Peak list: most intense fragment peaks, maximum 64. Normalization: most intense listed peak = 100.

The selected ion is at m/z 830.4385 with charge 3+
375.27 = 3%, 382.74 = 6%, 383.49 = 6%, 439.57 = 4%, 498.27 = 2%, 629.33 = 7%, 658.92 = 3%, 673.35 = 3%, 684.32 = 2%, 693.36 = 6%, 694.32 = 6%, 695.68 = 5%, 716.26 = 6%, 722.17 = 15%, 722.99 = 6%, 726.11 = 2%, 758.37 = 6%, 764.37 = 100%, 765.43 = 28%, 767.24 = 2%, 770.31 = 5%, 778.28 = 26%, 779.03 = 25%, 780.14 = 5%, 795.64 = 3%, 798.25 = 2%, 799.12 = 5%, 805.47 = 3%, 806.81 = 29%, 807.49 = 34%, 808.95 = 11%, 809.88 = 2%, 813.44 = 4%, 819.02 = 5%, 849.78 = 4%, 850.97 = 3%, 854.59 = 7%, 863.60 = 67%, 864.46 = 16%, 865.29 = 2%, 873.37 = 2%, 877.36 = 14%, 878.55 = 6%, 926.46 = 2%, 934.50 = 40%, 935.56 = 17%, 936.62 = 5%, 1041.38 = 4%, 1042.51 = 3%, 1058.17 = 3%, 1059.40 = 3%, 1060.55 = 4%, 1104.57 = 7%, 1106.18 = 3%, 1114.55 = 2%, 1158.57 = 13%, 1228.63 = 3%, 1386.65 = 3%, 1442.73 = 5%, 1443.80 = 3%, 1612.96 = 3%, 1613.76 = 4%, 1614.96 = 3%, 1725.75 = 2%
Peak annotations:
y(3) +ISR 375.27
y(6) +PEY 764.37
y(6)++ 382.74
y(7) +I 877.36
y(8) +G 934.50
y(10) +GI 1104.57
y(15)++ 808.95
b(5) 498.27
b(6) +M 629.33
b(7) +E 758.37
b(8) +D 873.37
b(11) +SVV 1158.57
b(13)++ +NL 693.36
b(14) +G 1442.73
b(14)++ 722.17
b(15)++ +I 778.28
b(16) +G 1612.96
b(16)++ 806.81
b(17)++ +I 863.60
b(20)++ +PEY 1058.17
b(21)++ +I 1114.55
b(13)-H2O++ 684.32
b(17)-H2O++ 854.59
y(7) 13C 878.55
y(8) 13C 935.56
b(14) 13C 1443.80
Putative peptide: AALELMEDSVVNLGIGIPEYISR
Reliability: 99%
Molecular formula: C110H181N27O36S
Theoretical neutral mass: 2488.2883 Da
Precursor mass error: +2.1 ppm
Bond coverage: 12 of 22
Precursor neutral mass: 2488.294 Da
Order taken from the database: A1-L5, S9-V11, N12-L13, P18-Y20, S22-R23

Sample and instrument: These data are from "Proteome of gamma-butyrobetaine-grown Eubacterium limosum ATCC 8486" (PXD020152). This one is from Eubacterium limosum. Sample conditions: strain: ATCC 8486; genome: CP019962.1; material: cells; treatment: gamma-butyrobetaine as growth substrate; dose: 50 mM; medium: defined anaerobic low salt medium. The protein sample was treated with trypsin for digestion. Instrument = Orbitrap Fusion. Fragment m/z values are accurate only to about 0.5.